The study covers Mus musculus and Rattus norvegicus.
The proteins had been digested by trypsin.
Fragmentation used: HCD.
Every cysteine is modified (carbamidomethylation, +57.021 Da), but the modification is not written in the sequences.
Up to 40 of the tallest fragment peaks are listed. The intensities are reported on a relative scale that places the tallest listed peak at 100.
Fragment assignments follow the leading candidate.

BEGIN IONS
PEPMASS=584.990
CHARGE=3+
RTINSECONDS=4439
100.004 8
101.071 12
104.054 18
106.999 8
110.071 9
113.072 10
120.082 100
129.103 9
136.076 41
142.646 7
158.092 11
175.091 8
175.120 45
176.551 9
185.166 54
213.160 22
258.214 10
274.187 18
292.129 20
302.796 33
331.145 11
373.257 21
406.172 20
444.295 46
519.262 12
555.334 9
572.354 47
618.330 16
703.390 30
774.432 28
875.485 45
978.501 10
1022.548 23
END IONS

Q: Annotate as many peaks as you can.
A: 101.07 imm. Q | 104.05 imm. M | 120.08 imm. F | 136.08 imm. Y | 158.09 y1-NH3 | 175.12 y1 | 185.17 a2 | 213.16 b2 | 274.19 y2 | 292.13 int(YQ) | 331.15 int(AMQ) | 373.26 y3 | 406.17 int(YQN) | 444.30 y4 | 519.26 int(YQNI) | 555.33 y5-NH3 | 572.35 y5 | 618.33 b5 | 703.39 y6 | 774.43 y7 | 875.49 y8 | 1022.55 y9

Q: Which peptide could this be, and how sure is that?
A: LVYQNIFTAMQAVVR
Confidence: confident, 99%

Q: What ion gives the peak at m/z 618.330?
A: The signal at m/z 618.330 corresponds to b5, namely the first 5 residues (LVYQN), charge 1+.